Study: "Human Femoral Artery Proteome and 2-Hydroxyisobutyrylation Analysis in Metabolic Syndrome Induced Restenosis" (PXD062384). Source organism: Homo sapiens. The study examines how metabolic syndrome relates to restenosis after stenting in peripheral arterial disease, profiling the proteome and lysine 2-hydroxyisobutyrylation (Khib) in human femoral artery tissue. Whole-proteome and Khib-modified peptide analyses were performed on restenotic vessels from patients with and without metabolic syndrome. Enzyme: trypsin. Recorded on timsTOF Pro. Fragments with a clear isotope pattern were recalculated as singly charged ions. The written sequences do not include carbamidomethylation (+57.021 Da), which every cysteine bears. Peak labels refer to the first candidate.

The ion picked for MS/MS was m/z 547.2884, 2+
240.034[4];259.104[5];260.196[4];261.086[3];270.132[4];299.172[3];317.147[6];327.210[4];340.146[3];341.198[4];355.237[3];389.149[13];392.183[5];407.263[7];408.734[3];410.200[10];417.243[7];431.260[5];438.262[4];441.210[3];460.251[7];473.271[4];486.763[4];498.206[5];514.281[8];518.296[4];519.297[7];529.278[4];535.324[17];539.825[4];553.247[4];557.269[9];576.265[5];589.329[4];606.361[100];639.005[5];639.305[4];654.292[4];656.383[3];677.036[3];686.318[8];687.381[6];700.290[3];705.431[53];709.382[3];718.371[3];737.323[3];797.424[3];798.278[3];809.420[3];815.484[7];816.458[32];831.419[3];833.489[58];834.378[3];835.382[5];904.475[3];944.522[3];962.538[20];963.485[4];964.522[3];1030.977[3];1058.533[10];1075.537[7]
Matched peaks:
260.196,y2
407.263,y3
535.324,y4
606.361,y5
705.431,y6
833.489,y7
417.243,y7 2+
962.538,y8
261.086,b2
389.149,b3
834.378,b7
518.296,y4-NH3
589.329,y5-NH3
816.458,y7-NH3
408.734,y7-NH3 2+
944.522,y8-H2O
299.172,int(QVA)
Candidate: MEQVAQFLK (99%)
PTMs: none
Chemical formula: C49H80N12O14S
Theoretical neutral mass: 1092.5638 Da
Intensity explained: 60%
Backbone bonds with an ion: 7 of 8
Measured neutral mass: 1092.562 Da
Termini: one end was not made by the enzyme
Residues whose order the peaks leave open: L8-K9